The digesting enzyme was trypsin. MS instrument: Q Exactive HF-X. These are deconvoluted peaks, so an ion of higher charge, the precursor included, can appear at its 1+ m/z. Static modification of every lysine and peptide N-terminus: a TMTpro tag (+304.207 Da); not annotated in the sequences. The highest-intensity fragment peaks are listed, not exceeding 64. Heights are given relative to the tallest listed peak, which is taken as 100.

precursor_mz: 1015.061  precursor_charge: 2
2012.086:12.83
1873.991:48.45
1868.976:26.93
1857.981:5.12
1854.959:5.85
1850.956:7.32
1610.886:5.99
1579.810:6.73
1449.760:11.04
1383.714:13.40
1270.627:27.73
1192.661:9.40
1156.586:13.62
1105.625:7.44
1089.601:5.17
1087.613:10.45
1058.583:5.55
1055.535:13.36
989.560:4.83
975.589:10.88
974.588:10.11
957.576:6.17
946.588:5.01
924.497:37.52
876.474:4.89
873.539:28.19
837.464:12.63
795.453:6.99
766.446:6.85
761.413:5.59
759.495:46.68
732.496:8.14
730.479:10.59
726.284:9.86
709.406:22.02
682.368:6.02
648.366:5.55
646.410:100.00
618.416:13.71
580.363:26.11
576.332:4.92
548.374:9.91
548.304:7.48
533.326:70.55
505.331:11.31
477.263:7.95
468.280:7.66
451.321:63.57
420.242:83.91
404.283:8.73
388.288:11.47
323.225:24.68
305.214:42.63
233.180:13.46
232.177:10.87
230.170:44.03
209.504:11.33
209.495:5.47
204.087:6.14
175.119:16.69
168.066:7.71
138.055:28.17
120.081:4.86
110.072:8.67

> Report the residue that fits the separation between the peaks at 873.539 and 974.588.
Between the peaks lies a gap of 101.049, matching threonine (T), for which the residue mass is 101.048.

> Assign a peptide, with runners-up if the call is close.
DLLLNTMSQEEK
Reliability: confident

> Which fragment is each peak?
305.214 tag ion | 420.242 b1 | 451.321 y1 | 505.331 a2 | 533.326 b2 | 580.363 y2 | 618.416 a3 | 646.410 b3 | 709.406 y3 | 759.495 b4 | 837.464 y4 | 873.539 b5 | 924.497 y5 | 946.588 a6 | 974.588 b6 | 975.589 b6 13C | 1055.535 y6 | 1087.613 b7-H2O | 1105.625 b7 | 1156.586 y7 | 1192.661 b8 | 1270.627 y8 | 1383.714 y9 | 1449.760 b10